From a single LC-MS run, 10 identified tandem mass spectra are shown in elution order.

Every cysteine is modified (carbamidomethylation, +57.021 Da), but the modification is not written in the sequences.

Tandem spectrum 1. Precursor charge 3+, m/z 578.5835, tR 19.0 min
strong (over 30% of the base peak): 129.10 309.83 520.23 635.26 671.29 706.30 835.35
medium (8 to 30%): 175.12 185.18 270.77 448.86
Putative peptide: HYQAGNLDEADESER
Confidence: very likely, 90%
Could also be: none
Theoretical neutral mass: 1732.7289 Da
Peak assignments: 175.12 -> y1; 520.23 -> y4; 635.26 -> y5; 671.29 -> b6; 706.30 -> y6; 835.35 -> y7

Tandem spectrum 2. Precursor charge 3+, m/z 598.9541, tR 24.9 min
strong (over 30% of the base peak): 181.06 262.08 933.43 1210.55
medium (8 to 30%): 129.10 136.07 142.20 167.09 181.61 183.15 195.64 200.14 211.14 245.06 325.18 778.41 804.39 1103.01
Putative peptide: NM(ox)IPINYEDNYHKK
Confidence: very likely, 90%
Could also be: none
Theoretical neutral mass: 1793.8407 Da
Peak assignments: 129.10 -> y1-H2O; 136.07 -> imm. Y; 183.15 -> internal IP-CO; 211.14 -> internal IP; 245.06 -> b2-NH3; 262.08 -> b2; 325.18 -> internal PIN; 804.39 -> y6; 933.43 -> y7; 1210.55 -> y9

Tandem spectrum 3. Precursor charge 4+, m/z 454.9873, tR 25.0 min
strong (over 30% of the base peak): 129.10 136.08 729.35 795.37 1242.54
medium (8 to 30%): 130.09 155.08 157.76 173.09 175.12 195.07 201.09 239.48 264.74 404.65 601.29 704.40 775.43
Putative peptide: KVDEEQLAEASENVKK
Confidence: very likely, 90%
Could also be: none
Theoretical neutral mass: 1815.9214 Da
Protein match: Uncharacterized protein (GSPATT00024921001, A0EA72)
Organism: Paramecium tetraurelia
Peak assignments: 129.10 -> y1-H2O; 130.09 -> y1-NH3; 173.09 -> internal AE-CO; 201.09 -> internal AE; 601.29 -> b5; 704.40 -> y6; 729.35 -> b6; 775.43 -> y7; 795.37 -> y14++

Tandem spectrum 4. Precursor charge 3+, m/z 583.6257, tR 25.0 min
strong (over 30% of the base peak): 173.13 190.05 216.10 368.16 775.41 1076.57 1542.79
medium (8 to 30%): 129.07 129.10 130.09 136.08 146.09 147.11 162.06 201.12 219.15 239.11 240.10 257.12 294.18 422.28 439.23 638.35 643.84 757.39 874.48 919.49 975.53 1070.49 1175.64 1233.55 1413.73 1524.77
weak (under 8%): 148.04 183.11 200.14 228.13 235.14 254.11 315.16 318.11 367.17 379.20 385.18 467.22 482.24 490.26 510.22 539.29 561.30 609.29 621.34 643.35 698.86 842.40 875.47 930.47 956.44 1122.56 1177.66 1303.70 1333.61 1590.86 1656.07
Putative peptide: (ac)-M(ox)QQQVTTVHTDKFK
Confidence: near certain, 99%
Could also be: none
Theoretical neutral mass: 1747.8563 Da
Peak assignments: 129.10 -> y1-H2O; 130.09 -> y1-NH3; 147.11 -> y1; 162.06 -> a1; 173.13 -> internal VT-CO; 183.11 -> internal VT-H2O; 190.05 -> b1; 200.14 -> internal QV-CO; 201.12 -> internal VT; 228.13 -> internal QV; 239.11 -> internal HT; 254.11 -> b2-CH4SO; 257.12 -> internal QQ; 294.18 -> y2; 318.11 -> b2; 379.20 -> y6-H2O++; 385.18 -> internal QQQ; 422.28 -> y3; 439.23 -> internal TTVH; 482.24 -> internal HTDK; 638.35 -> y5; 643.35 -> y11-H2O++; 643.84 -> y11-NH3++; 757.39 -> y6-H2O; 775.41 -> y6; 874.48 -> y7; 956.44 -> b8-H2O; 975.53 -> y8; 1076.57 -> y9; 1175.64 -> y10; 1303.70 -> y11; 1413.73 -> y12-H2O; 1542.79 -> y13-NH3

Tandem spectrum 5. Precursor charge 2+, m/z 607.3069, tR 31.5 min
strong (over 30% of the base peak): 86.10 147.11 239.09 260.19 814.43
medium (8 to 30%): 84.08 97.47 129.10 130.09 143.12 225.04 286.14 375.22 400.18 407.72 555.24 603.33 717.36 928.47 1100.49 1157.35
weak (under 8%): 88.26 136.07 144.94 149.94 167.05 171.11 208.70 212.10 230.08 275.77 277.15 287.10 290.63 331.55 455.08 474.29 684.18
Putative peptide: LGDNPNEVDIK
Confidence: near certain, 99%
Could also be: none
Theoretical neutral mass: 1212.5986 Da
Protein match: Uncharacterized protein (GSPATT00013286001, A0D453)
Organism: Paramecium tetraurelia
Peak assignments: 84.08 -> imm. K-NH3; 86.10 -> imm. L/I; 129.10 -> y1-H2O; 130.09 -> y1-NH3; 143.12 -> a2; 147.11 -> y1; 171.11 -> b2; 212.10 -> internal NP; 230.08 -> internal DN; 260.19 -> y2; 286.14 -> b3; 287.10 -> internal GDN; 375.22 -> y3; 400.18 -> b4; 407.72 -> y7++; 474.29 -> y4; 555.24 -> internal PNEVD; 603.33 -> y5; 814.43 -> y7; 928.47 -> y8

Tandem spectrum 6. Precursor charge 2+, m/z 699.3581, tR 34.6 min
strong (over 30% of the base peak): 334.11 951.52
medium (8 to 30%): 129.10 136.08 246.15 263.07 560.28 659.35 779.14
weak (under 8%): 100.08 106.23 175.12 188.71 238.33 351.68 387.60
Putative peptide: DM(ox)ALPLHAETGVK
Confidence: very likely, 90%
Could also be: none
Theoretical neutral mass: 1396.7021 Da
Peak assignments: 129.10 -> y1-H2O; 263.07 -> b2; 334.11 -> b3; 951.52 -> y9

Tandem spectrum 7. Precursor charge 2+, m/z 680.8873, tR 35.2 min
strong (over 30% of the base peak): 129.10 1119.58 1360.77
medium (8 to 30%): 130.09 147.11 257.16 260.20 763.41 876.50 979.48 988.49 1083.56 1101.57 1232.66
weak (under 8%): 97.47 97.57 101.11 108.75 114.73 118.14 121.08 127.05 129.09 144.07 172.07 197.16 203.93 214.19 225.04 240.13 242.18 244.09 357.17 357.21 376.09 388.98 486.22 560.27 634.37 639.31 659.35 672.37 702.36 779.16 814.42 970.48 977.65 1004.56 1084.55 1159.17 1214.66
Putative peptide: KIDQLESSSIIK
Confidence: near certain, 99%
Could also be: none
Theoretical neutral mass: 1359.7609 Da
Protein match: GRIP domain-containing protein (GSPATT00007625001, A0CI73)
Organism: Paramecium tetraurelia
Peak assignments: 101.11 -> a1; 129.10 -> y1-H2O; 130.09 -> y1-NH3; 147.11 -> y1; 214.19 -> a2; 242.18 -> b2; 244.09 -> internal DQ; 260.20 -> y2; 357.17 -> internal IDQ; 357.21 -> b3; 486.22 -> internal DQLE; 634.37 -> y6; 672.37 -> precursor-NH3++; 763.41 -> y7; 814.42 -> b7; 876.50 -> y8; 970.48 -> b9-H2O; 988.49 -> b9; 1004.56 -> y9; 1083.56 -> b10-H2O; 1084.55 -> b10-NH3; 1101.57 -> b10; 1119.58 -> y10; 1214.66 -> b11; 1232.66 -> y11; 1360.77 -> precursor

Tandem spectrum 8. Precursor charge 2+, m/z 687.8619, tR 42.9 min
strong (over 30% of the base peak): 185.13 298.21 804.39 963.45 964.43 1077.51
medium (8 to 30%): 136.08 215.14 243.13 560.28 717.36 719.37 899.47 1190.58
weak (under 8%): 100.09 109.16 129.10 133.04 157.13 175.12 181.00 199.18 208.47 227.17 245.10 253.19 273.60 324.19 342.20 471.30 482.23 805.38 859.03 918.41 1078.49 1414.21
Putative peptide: IALLCSSNNINR
Confidence: near certain, 99%
Could also be: none
Theoretical neutral mass: 1373.7085 Da
Peak assignments: 133.04 -> imm. C(cam); 157.13 -> a2; 175.12 -> y1; 185.13 -> b2; 199.18 -> internal LL-CO; 227.17 -> internal LL; 298.21 -> b3; 717.36 -> y6; 804.39 -> y7; 964.43 -> y8; 1077.51 -> y9

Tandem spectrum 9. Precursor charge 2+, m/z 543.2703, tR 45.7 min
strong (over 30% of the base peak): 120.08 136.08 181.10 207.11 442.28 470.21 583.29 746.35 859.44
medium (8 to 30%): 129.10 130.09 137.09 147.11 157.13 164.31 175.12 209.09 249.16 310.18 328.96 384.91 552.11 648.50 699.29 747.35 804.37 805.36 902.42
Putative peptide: EPIYLCYK
Confidence: near certain, 99%
Could also be: none
Theoretical neutral mass: 1084.5263 Da
Peak assignments: 129.10 -> y1-H2O; 130.09 -> y1-NH3; 136.08 -> imm. Y; 147.11 -> y1; 209.09 -> b2-H2O; 310.18 -> y2; 470.21 -> y3; 583.29 -> y4; 746.35 -> y5; 859.44 -> y6

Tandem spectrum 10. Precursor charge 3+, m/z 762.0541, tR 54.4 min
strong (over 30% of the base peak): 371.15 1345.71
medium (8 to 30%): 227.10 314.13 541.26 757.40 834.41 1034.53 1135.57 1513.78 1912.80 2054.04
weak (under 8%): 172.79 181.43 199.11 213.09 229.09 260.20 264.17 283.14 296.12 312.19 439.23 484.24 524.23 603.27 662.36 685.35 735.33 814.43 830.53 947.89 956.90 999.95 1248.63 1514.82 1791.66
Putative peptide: (ac)-STPESLNPAPLTSLGDHSYKK
Confidence: very likely, 90%
Could also be: none
Theoretical neutral mass: 2283.1383 Da
Protein match: Chromosome undetermined scaffold_95, whole genome shotgun sequence (KdC3, Q3SE04)
Organism: Paramecium tetraurelia
Peak assignments: 199.11 -> internal TP; 213.09 -> b2-H2O; 227.10 -> internal PE; 283.14 -> internal NPA; 296.12 -> internal PES-H2O; 312.19 -> internal PLT; 314.13 -> internal PES; 541.26 -> internal PESLN; 662.36 -> y5; 685.35 -> y19+++; 757.40 -> y14++; 814.43 -> y15++; 834.41 -> y7; 1034.53 -> y9; 1135.57 -> y10; 1345.71 -> y12; 1513.78 -> y14; 2054.04 -> y19

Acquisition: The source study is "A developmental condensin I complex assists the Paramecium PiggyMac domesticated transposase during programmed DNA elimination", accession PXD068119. The specimen is from Paramecium tetraurelia. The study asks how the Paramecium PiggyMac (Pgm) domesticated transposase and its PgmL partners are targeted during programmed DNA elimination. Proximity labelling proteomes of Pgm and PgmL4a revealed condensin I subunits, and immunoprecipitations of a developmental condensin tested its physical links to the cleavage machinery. Enzyme: trypsin. MS instrument: timsTOF Pro 2.